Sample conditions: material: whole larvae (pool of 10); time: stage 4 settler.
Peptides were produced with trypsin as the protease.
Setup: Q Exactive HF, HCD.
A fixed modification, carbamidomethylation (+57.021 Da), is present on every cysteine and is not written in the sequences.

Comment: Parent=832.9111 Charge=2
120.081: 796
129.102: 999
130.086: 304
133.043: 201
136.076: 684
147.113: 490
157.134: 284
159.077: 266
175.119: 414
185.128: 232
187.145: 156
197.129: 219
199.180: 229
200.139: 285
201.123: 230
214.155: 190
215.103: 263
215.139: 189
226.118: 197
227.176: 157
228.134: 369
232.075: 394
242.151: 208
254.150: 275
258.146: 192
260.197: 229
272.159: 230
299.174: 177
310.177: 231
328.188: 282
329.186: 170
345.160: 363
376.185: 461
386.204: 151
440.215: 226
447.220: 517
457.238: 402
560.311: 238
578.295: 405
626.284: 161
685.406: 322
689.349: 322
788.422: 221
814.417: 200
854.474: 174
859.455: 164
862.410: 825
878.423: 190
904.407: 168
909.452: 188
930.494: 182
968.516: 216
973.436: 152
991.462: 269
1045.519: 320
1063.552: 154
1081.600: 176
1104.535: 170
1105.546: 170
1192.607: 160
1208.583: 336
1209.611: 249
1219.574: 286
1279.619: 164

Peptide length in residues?
It contains 16 residues.

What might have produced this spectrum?
SALNAYDAAVEIAKDN (prob. 99%)

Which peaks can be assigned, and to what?
376.185 is y3 | 447.220 is y4 | 560.311 is y5 | 689.349 is y6 | 788.422 is y7 | 859.455 is y8 | 930.494 is y9 | 1045.519 is y10 | 1208.583 is y11 | 1279.619 is y12 | 159.077 is b2 | 272.159 is b3 | 386.204 is b4 | 457.238 is b5 | 254.150 is b3-18 | 440.215 is b5-17 | 242.151 is internal AAV | 299.174 is internal ALN | 136.076 is immonium Y